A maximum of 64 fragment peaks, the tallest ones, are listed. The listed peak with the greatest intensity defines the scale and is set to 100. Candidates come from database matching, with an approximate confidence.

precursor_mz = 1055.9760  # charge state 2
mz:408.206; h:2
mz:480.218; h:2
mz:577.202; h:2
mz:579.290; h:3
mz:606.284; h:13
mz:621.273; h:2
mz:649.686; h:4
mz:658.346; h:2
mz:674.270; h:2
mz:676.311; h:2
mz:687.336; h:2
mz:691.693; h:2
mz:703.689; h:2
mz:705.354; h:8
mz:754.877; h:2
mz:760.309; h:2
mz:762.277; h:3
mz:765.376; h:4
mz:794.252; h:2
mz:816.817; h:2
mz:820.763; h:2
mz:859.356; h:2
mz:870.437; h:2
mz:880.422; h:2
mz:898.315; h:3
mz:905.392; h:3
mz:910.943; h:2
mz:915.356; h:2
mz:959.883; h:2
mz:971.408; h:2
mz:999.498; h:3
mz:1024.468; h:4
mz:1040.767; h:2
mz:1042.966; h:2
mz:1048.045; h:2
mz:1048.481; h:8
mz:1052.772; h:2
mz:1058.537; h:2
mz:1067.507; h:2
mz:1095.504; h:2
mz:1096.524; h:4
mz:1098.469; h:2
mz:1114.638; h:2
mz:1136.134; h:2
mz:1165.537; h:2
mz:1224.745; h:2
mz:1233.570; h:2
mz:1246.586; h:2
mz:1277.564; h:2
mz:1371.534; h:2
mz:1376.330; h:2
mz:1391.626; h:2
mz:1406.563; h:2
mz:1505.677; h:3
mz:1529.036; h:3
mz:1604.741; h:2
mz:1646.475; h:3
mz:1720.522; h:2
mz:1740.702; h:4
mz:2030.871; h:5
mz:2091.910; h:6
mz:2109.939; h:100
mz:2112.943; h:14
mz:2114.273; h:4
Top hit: YSQQVVEYDEFTTLM(+15.99)NK
Match probability: 90%
Molecular formula: C93H139N21O33S
Theoretical neutral mass: 2109.9565 Da
Mass error: -9.0 ppm
Explained intensity: 11%
Cleavages seen: 5 of 16
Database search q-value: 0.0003
Protein match: Nesprin-2 (SYNE2, Q8WXH0)
Neutral mass: 2109.937 Da
Peak labels: b5 (606.28); b6-H2O (687.34); b6 (705.35); y7 (870.44); y10 (1277.56); y12 (1505.68); y13 (1604.74)

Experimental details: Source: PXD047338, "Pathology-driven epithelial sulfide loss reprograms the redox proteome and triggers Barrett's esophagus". The material is from Homo sapiens. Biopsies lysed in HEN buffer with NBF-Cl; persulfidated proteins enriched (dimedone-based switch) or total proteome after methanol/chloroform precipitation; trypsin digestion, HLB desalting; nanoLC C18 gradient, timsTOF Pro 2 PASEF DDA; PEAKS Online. Experimental condition: material: esophageal biopsy. For digestion, trypsin was used. Spectrometer: timsTOF Pro 2.